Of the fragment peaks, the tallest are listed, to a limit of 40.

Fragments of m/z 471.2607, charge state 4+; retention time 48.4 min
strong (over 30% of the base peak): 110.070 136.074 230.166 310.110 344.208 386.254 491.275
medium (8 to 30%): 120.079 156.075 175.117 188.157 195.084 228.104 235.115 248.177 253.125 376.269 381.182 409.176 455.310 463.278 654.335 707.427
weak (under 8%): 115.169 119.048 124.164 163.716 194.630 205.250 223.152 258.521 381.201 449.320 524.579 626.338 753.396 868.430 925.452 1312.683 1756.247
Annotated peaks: y1 (156.075) | y2 (253.125) | y4 (707.427) | b1 (344.208) | b2 (491.275) | b3 (654.335) | b4 (753.396) | b5 (868.430) | b6 (925.452) | y2-18 (235.115) | a2 (463.278) | a3 (626.338) | GH internal (195.084) | DGH internal (310.110) | VDGH internal (409.176) | PK[+229.1629] internal (455.310) | imm. H (110.070) | imm. F (120.079) | imm. Y (136.074) | tag ion (230.166)
Assignment: [+229.1629]-NFYVDGHIPK[+229.1629]PH
How sure: 99%
Other candidates: none
Mods: a TMT 6/10/11-plex tag on the N-terminus and a TMT 6/10/11-plex tag on K10 | Precursor error: -8.8 ppm | Bond coverage: 9 of 11 | Residues the ladder does not order: H7-I8, P9-K10

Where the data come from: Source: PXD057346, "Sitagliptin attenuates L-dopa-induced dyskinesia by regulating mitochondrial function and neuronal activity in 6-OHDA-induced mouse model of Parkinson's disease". The specimen is from Mus musculus. Sample conditions: run type: fraction series; material: striatum; mixed conditions: vehicle + L-dopa and sitagliptin + L-dopa; fraction: fraction 09. Peptides were produced with trypsin as the protease. Which instrument and fragmentation? Orbitrap Exploris 240 and HCD.